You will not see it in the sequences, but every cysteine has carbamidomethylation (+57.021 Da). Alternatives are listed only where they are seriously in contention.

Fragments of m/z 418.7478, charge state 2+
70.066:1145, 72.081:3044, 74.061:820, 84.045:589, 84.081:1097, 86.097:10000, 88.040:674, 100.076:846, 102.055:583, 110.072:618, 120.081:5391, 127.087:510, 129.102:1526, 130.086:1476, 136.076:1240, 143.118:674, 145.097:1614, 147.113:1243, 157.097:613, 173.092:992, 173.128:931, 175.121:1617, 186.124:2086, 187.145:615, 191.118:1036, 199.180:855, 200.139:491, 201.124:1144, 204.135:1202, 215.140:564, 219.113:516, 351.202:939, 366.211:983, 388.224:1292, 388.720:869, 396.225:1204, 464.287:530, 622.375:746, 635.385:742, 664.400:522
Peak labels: 147.113 -> y1 +K | 204.135 -> y2 +G | 351.202 -> y3 +F | 464.287 -> y4 +I | 664.400 -> y6 +SL | 173.092 -> b2 +AT | 129.102 -> y1-H2O | 130.086 -> y1-NH3 | 186.124 -> y2-H2O | 145.097 -> a2 | 173.128 -> int. SL-CO | 201.124 -> int. SL | 74.061 -> immonium T | 84.081 -> immonium K-NH3 | 86.097 -> immonium L/I | 120.081 -> immonium F
ID: ATSLIFGK [0.99]
Calculated monoisotopic mass: 835.4804 Da | Share of listed intensity explained: 59% | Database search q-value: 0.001 | Species: Psylliodes chrysocephalus | Precursor neutral mass: 835.481 Da

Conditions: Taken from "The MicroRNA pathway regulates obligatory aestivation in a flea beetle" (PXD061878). Taxonomy: Psylliodes chrysocephalus. The sample: material: whole body, adult females (pool of 4). Proteolysis was carried out with trypsin. These are HCD spectra acquired on Q Exactive.